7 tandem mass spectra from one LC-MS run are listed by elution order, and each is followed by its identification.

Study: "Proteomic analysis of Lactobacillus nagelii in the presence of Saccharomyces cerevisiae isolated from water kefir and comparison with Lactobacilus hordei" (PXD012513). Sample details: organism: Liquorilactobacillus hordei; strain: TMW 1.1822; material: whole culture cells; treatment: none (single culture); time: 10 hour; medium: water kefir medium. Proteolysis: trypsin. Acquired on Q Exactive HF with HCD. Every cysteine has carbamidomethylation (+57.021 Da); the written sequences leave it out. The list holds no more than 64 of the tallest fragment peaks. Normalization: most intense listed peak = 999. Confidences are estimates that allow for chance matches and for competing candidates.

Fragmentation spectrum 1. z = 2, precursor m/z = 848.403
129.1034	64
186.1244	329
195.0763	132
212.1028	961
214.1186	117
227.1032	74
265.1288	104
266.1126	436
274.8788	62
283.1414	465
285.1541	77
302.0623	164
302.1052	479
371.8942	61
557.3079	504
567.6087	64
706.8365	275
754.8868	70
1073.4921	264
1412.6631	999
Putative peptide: NPAPEISENGEPGVER isolated at M+1
ID confidence: 0.90
Alternative assignments: none in contention
Residues whose order the peaks leave open: N1-P2, P4-I6, S7-E11, P12-R16
Peak assignments: 195.0763 is b2-NH3, 212.1028 is b2, 227.1032 is internal-PE, 265.1288 is b3-H2O, 266.1126 is b3-NH3, 283.1414 is b3, 557.3079 is y5, 706.8365 is y13++, 1073.4921 is y10, 1412.6631 is y13

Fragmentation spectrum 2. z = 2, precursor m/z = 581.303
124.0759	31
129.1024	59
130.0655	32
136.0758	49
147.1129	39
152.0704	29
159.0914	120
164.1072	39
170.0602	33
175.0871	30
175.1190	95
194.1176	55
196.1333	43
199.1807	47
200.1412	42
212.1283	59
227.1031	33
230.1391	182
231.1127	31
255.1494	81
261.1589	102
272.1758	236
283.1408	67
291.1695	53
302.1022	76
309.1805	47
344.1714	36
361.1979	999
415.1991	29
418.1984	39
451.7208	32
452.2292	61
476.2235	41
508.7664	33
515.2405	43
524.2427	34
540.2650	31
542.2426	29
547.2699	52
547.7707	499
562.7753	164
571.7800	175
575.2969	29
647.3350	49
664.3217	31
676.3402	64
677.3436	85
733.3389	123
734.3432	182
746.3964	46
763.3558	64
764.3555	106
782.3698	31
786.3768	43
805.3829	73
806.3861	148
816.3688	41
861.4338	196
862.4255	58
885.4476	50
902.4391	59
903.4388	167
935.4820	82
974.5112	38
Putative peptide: WIDVVENTGK isolated at M+1
ID confidence: 0.85
Alternative assignments: none of these (confidence 0.15)
Residues whose order the peaks leave open: V5-G9
Peak assignments: 129.1024 is y1-H2O, 147.1129 is y1, 159.0914 is immonium W, 272.1758 is a2, 415.1991 is b3, 647.3350 is y6, 746.3964 is y7, 861.4338 is y8, 974.5112 is y9

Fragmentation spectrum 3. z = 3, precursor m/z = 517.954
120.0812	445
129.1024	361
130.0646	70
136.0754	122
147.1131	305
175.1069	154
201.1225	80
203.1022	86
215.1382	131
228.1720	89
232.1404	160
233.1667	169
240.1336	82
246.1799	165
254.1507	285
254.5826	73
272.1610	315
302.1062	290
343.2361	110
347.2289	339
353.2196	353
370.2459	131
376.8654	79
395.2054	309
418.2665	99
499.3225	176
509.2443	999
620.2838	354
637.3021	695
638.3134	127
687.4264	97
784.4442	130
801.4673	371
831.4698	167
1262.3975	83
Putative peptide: KLQFLGNIQNYGR isolated at M+1
ID confidence: 0.99
Alternative assignments: none in contention
Residues whose order the peaks leave open: K1-Q3, F4-G6, G12-R13
Peak assignments: 120.0812 is immonium F, 136.0754 is immonium Y, 232.1404 is y2, 353.2196 is b3-NH3, 370.2459 is b3, 395.2054 is y3, 509.2443 is y4, 620.2838 is y5-NH3, 637.3021 is y5, 687.4264 is b6, 784.4442 is b7-NH3, 801.4673 is b7

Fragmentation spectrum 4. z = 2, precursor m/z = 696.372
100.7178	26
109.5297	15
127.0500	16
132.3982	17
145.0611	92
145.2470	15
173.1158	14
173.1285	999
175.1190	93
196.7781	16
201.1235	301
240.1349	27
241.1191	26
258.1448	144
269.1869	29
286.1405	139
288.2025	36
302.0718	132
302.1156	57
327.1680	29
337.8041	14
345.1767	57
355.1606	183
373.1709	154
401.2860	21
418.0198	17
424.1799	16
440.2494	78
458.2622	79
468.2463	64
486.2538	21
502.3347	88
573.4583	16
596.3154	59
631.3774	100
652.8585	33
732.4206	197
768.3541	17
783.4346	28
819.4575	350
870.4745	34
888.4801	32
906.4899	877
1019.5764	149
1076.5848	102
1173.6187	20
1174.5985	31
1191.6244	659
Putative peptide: SLN[Deamidated]GLSSTETLIR
ID confidence: 0.99
Alternative assignments: none in contention
Residues whose order the peaks leave open: none
Peak assignments: 173.1285 is a2, 175.1190 is y1, 201.1235 is b2, 240.1349 is internal-GLS-H2O, 258.1448 is internal-GLS, 286.1405 is internal-LN[Deamidated]G, 288.2025 is y2, 345.1767 is a4, 355.1606 is b4-H2O, 373.1709 is b4, 401.2860 is y3, 458.2622 is a5, 468.2463 is b5-H2O, 486.2538 is b5, 502.3347 is y4, 596.3154 is y11++, 631.3774 is y5, 652.8585 is y12++, 732.4206 is y6, 819.4575 is y7, 888.4801 is y8-H2O, 906.4899 is y8, 1019.5764 is y9, 1076.5848 is y10, 1173.6187 is y11-H2O, 1174.5985 is y11-NH3, 1191.6244 is y11

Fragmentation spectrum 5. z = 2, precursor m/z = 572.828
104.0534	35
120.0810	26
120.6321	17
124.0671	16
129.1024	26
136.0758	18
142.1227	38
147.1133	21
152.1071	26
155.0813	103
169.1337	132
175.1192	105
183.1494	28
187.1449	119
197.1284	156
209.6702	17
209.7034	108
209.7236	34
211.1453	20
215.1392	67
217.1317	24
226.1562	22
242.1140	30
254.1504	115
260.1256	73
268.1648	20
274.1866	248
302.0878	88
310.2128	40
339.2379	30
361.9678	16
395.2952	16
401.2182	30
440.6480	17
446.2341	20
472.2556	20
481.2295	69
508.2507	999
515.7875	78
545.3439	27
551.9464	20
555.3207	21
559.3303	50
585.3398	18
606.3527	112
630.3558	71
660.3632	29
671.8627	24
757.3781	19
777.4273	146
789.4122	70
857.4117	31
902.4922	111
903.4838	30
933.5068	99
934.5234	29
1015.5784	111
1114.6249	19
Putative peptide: IPGVFAIGDVR isolated at M+1
ID confidence: 0.99
Alternative assignments: none in contention
Residues whose order the peaks leave open: G8-D9
Peak assignments: 120.0810 is immonium F, 175.1192 is y1, 183.1494 is a2, 211.1453 is b2, 254.1504 is internal-PGV, 268.1648 is b3, 274.1866 is y2, 401.2182 is internal-PGVF, 446.2341 is y4, 472.2556 is internal-PGVFA, 515.7875 is y10++, 585.3398 is b6, 630.3558 is y6, 777.4273 is y7, 933.5068 is y9

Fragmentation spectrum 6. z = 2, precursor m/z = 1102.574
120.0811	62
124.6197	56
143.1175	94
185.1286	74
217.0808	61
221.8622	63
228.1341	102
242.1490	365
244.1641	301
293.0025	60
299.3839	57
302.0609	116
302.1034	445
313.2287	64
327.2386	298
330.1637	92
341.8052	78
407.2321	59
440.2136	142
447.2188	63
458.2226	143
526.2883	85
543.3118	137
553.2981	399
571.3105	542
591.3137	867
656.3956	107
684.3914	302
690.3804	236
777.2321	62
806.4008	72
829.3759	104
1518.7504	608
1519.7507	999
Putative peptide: LAGISELPEGMSVIDVPSYPK isolated at M+2
ID confidence: 0.90
Alternative assignments: none in contention
Residues whose order the peaks leave open: L1-A2, I4-E6, P8-D15, P17-S18, P20-K21
Peak assignments: 185.1286 is b2, 217.0808 is internal-SE, 242.1490 is b3, 244.1641 is y2, 330.1637 is internal-ISE, 407.2321 is y3, 543.3118 is a6, 553.2981 is b6-H2O, 571.3105 is b6, 591.3137 is y5, 656.3956 is a7, 684.3914 is b7, 690.3804 is y6, 1518.7504 is y14, 1519.7507 is y14 iso1

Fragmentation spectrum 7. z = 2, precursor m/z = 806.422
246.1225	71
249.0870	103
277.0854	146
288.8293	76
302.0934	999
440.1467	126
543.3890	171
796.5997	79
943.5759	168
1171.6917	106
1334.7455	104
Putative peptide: M[Oxidation]EYDLTDAILLGLK isolated at M+1
ID confidence: 0.90
Alternative assignments: none in contention
Residues whose order the peaks leave open: M1-E2, D4-L5, T6-I9, L10-K14
Peak assignments: 249.0870 is a2, 277.0854 is b2, 440.1467 is b3, 543.3890 is y5, 943.5759 is y9, 1171.6917 is y11, 1334.7455 is y12